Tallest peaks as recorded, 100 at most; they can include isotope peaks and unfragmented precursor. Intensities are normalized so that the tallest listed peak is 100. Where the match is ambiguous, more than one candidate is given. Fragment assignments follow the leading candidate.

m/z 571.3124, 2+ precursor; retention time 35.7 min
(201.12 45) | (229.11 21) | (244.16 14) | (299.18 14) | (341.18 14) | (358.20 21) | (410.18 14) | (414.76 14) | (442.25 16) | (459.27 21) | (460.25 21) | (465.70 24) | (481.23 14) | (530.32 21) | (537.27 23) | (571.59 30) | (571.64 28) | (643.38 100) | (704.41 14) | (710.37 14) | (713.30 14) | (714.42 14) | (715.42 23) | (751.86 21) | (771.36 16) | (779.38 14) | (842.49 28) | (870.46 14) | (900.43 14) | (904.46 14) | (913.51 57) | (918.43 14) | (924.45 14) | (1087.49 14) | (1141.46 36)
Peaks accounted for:
  244.16 y2 +PK
  358.20 y3 +N
  643.38 y6 +ALT
  714.42 y7 +A
  913.51 y9 +AQ
  341.18 y3-NH3
  481.23 b5-H2O
  201.12 a2
Rank 1: EVAQAALTNPK
Reliability: almost certain, 98%
Modified residues: none; Error: -3.2 ppm; Explained intensity: 35%; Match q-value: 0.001; Species: Fasciola hepatica; Neutral mass: 1140.610 Da; Residues whose order the peaks leave open: E1-V2, A3-Q4, A6-T8, P10-K11

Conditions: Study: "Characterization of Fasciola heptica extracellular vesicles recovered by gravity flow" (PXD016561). Source species: Fasciola hepatica. The study characterises the protein cargo of extracellular vesicles released in vitro by adult Fasciola hepatica and isolated by a gravity flow dialysis method, comparing it with vesicles from differential centrifugation, and tests their immunomodulatory effects on murine dendritic cells. The deposited data are a shotgun proteomics identification of the gravity-flow vesicles. Extracellular vesicles from 5 h adult worm excretory-secretory culture, concentrated by gravity flow dialysis (1000 kDa) and 0.2 µm filtered; in-solution trypsin digestion, C18 stage tip, nanoLC-ESI-MS/MS on Orbitrap Fusion, Mascot/Scaffold search. Conditions of this sample: material: extracellular vesicles from excretory-secretory products; time: adult stage, 5 h culture; extract: gravity flow dialysis isolation. Protein digestion was performed with trypsin.